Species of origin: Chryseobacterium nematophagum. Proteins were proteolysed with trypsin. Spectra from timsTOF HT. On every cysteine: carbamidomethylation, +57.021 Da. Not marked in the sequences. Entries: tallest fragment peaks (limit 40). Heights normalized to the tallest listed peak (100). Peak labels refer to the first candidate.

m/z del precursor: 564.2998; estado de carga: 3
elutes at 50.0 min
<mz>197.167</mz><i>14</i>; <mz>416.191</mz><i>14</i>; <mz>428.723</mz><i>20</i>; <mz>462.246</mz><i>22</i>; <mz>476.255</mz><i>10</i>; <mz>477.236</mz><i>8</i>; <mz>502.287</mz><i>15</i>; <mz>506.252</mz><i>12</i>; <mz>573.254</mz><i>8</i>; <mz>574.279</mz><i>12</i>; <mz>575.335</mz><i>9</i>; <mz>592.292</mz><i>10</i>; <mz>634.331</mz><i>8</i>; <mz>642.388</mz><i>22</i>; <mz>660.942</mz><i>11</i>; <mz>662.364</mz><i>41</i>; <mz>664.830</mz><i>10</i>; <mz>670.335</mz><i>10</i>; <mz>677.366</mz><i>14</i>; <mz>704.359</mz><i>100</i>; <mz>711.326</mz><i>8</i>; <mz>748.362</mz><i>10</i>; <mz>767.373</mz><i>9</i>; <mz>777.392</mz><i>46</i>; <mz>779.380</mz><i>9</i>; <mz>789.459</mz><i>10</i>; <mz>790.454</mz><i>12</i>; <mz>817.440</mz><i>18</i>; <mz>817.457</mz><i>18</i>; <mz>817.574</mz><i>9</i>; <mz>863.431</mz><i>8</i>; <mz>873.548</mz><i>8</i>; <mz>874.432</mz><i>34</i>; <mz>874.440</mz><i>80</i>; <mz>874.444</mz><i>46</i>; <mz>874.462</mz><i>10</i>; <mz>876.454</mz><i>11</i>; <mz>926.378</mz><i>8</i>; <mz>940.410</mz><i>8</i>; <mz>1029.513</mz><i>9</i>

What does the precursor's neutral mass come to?
1689.878 Da, found by subtracting 1.00728 from the m/z and multiplying the difference by 3.

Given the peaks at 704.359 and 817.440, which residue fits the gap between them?
The gap equals 113.081 and corresponds to leucine or isoleucine (L/I), which has a residue mass of 113.084.

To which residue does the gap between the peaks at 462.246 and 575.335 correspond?
The observed gap, 113.089, agrees with the residue mass of leucine or isoleucine (L/I), 113.084.

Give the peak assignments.
y3 462.246; y4 575.335; y5 662.364; y6 777.392; y7 874.440; b4 476.255; b6 704.359; b7 817.440; b9 1029.513; y7-H2O²⁺ 428.723; b9-H2O²⁺ 506.252

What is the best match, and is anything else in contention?
KAFEDLLPDSITWR - 0.99